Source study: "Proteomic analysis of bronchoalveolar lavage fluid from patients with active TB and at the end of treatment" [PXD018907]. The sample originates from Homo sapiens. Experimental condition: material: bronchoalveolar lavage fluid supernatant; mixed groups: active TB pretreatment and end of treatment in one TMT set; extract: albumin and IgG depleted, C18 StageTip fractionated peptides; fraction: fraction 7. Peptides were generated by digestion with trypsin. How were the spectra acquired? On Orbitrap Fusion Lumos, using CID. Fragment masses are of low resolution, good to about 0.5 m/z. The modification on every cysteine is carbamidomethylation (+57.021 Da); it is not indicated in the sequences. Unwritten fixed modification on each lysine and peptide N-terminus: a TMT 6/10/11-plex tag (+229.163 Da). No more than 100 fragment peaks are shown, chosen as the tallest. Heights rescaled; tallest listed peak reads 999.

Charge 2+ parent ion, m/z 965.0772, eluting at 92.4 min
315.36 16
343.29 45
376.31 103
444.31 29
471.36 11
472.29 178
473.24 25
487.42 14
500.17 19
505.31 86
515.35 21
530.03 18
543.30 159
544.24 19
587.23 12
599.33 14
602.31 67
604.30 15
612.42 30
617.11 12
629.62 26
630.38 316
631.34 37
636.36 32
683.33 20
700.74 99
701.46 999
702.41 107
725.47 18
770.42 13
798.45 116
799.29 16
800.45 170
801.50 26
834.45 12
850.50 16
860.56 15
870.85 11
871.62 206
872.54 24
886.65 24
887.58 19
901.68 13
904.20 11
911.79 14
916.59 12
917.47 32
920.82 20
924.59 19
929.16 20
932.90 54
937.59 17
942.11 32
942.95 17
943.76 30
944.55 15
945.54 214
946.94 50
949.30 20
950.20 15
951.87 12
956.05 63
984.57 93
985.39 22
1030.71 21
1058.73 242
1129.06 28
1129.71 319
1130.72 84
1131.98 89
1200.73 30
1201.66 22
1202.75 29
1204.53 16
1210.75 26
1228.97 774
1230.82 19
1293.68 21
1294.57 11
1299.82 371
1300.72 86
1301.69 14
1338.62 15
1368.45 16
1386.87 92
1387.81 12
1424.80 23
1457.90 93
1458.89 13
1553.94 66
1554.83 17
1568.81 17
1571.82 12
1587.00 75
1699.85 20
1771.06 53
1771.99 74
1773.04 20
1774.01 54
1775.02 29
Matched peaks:
| m/z | ion |
|---|---|
| 343.29 | b1 |
| 376.31 | y1 |
| 444.31 | a2 |
| 472.29 | b2 |
| 473.24 | b2 M+1 |
| 505.31 | y2 |
| 515.35 | a3 |
| 543.30 | b3 |
| 544.24 | b3 M+1 |
| 602.31 | a4 |
| 612.42 | b4-18 |
| 630.38 | b4 |
| 631.34 | b4 M+1 |
| 701.46 | y4 |
| 702.41 | y4 M+1 |
| 798.45 | b6 |
| 799.29 | b6 M+1 |
| 800.45 | y5 |
| 801.50 | y5 M+1 |
| 871.62 | y6 |
| 872.54 | y6 M+1 |
| 917.47 | a7 |
| 945.54 | b7 |
| 956.05 | parent-18^2 |
| 984.57 | y7 |
| 985.39 | y7 M+1 |
| 1030.71 | a8 |
| 1058.73 | b8 |
| 1129.71 | b9 |
| 1130.72 | b9 M+1 |
| 1200.73 | a10 |
| 1202.75 | y9 |
| 1210.75 | b10-18 |
| 1299.82 | y10 |
| 1300.72 | y10 M+1 |
| 1386.87 | y11 |
| 1387.81 | y11 M+1 |
| 1424.80 | b12 |
| 1457.90 | y12 |
| 1458.89 | y12 M+1 |
| 1553.94 | b13 |
| 1554.83 | b13 M+1 |
| 1587.00 | y13 |
Match: LEASPAFLAVPVEK
Assignment confidence: 99%
Elemental formula: C85[13C]8H151N17[15N]2O24
Theoretical neutral mass: 1928.1388 Da
Measured neutral mass: 1928.140 Da
Termini: one end was not made by the enzyme